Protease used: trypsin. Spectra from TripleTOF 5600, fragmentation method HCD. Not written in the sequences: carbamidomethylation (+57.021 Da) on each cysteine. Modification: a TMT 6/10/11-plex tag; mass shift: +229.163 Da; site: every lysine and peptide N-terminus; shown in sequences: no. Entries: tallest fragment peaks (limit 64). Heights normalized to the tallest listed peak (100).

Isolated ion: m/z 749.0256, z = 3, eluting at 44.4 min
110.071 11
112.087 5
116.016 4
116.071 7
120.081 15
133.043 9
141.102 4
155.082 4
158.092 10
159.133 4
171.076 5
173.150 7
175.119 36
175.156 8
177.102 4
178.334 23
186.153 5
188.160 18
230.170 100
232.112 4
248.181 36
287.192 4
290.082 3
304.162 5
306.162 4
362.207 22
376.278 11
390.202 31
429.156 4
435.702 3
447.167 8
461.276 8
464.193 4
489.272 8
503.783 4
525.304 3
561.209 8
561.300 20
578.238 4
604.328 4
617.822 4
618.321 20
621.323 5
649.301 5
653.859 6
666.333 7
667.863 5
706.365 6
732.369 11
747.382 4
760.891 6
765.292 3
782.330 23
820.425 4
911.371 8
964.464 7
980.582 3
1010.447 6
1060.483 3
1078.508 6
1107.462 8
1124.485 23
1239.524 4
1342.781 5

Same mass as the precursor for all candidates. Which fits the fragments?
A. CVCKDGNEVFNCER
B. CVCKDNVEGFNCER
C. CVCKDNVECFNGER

Candidate B.

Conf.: secure, 99%
Matched peaks:
112.087,Imm-R-NH3
120.081,Imm-F
133.043,Imm-C(cam)
158.092,y1-NH3
175.119,y1
230.170,cleaved tag
290.082,CE internal
304.162,y2
362.207,a1
390.202,b1
447.167,y3-NH3
461.276,a2
464.193,y3
489.272,b2
503.783,b4(2+)
561.209,y4-NH3
561.300,b5(2+)
578.238,y4
618.321,b6(2+)
649.301,b3
667.863,b7(2+)
732.369,b8(2+)
760.891,b9(2+)
765.292,y6-NH3
782.330,y6
911.371,y7
1010.447,y8
1107.462,y9-NH3
1124.485,y9
1239.524,y10